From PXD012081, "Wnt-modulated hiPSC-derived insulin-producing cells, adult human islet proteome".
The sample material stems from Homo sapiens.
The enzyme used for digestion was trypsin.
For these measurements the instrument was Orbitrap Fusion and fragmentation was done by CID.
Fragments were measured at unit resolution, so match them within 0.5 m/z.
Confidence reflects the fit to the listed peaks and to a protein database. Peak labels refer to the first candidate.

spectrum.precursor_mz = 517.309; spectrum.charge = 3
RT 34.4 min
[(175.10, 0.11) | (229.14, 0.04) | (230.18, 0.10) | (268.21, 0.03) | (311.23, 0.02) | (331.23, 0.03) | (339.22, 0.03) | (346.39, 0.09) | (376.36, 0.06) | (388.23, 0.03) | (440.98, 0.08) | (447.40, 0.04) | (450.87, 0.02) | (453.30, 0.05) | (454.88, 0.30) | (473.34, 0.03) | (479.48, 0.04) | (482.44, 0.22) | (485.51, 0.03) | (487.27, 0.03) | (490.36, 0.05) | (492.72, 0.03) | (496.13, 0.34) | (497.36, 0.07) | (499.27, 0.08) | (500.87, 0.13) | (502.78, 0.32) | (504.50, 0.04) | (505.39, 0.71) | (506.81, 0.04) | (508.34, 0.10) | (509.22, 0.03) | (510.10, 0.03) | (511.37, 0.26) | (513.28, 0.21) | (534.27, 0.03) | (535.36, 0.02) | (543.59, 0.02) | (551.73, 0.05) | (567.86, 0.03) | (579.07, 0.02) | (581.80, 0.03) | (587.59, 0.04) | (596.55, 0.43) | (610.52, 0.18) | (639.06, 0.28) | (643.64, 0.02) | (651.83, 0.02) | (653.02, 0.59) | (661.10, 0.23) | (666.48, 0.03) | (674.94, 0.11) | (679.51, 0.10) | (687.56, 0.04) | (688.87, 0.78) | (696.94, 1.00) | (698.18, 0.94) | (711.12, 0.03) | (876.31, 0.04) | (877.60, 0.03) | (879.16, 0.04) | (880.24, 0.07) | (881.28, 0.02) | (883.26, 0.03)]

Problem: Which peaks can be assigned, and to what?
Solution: 175.10 = y1 | 229.14 = y2-NH3 | 331.23 = b1 | 388.23 = b2 | 454.88 = b4++ | 511.37 = prec-H2O+++ | 513.28 = y5 | 567.86 = b6++ | 581.80 = y8++ | 596.55 = b7++ | 610.52 = y9++ | 653.02 = b8++ | 679.51 = b9-H2O++ | 688.87 = b9++

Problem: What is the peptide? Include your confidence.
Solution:
- (tmt)-TGYK(tmt)EPGIAR	0.99

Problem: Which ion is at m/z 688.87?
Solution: m/z 688.87 is due to b9++, that is, the first 9 residues (TGYKEPGIA), charge 2+.

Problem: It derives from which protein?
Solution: Slit homolog 1 protein (SLIT1, O75093), residues 883 to 892.

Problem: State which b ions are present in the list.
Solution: b1, b2, b4, b6, b7, b8 and b9.

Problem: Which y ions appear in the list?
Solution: y1, y5, y8 and y9.